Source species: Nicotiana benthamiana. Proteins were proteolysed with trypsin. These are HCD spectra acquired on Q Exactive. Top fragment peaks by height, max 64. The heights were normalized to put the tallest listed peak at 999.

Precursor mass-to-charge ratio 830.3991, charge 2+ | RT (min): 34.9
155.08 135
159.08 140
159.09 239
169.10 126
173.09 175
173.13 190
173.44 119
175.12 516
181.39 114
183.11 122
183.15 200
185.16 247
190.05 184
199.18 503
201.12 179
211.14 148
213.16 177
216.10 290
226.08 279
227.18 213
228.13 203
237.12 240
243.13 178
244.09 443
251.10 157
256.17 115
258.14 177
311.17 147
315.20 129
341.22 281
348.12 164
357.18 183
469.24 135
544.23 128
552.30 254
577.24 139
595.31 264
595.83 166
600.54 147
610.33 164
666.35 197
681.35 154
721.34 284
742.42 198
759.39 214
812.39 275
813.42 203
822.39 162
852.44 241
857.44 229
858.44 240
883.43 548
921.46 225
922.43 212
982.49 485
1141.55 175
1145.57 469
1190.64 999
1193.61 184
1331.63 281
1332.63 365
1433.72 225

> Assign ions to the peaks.
a2 (173.13), b2-H2O (183.11), b2 (201.12), y2-H2O (258.14), b3-H2O (311.17), y4 (552.30), y5 (681.35), y12-H2O^2+ (721.34), y6 (812.39), y7 (883.43), y8 (982.49), y9 (1145.57), y11 (1331.63), y11 isotope (1332.63)

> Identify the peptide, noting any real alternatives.
- LSQGEYVAMEYLEK: very high

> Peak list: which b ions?
b2.

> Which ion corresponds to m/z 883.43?
That's y7 at m/z 883.43, in other words the last 7 residues (AMEYLEK), charge 1+.

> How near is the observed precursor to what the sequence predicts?
The computed m/z is 830.4004; the error is therefore -1.5 ppm.

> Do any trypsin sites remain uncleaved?
No.